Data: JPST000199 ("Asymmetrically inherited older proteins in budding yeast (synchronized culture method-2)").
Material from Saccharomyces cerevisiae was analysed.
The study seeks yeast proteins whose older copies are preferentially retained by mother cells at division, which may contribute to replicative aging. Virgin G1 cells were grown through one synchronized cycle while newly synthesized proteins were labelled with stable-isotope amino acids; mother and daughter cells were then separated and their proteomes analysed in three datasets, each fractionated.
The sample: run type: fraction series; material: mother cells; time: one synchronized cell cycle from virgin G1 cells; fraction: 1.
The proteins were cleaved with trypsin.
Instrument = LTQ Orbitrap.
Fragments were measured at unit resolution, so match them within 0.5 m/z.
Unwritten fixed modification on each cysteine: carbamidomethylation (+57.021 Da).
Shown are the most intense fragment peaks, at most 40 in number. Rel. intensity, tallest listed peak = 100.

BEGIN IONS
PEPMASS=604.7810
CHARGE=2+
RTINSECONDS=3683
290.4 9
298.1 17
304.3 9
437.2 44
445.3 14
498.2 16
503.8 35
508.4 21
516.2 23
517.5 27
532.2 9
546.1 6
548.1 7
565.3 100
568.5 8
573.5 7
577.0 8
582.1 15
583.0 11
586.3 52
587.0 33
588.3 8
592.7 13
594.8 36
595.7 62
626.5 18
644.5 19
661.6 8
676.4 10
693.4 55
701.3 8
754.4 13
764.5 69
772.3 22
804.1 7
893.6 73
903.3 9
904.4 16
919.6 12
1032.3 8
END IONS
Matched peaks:
290.4  y2 +DR
437.2  y3 +F
508.4  y4 +A
565.3  y5 +G
693.4  y6 +Q
764.5  y7 +A
893.6  y8 +E
503.8  y9++ +I
445.3  b4
516.2  b5 +A
644.5  b6 +Q
701.3  b7 +G
772.3  b8 +A
919.6  b9 +F
676.4  y6-NH3
298.1  b3-H2O
498.2  b5-H2O
626.5  b6-H2O
754.4  b8-H2O
595.7  precursor-H2O++
Match: DSIEAQGAFDR, confident
Modifications: none; Precursor error: +0.4 ppm; Bond coverage: 8 of 10; Species: Saccharomyces cerevisiae; Order taken from the database: D1-S2, D10-R11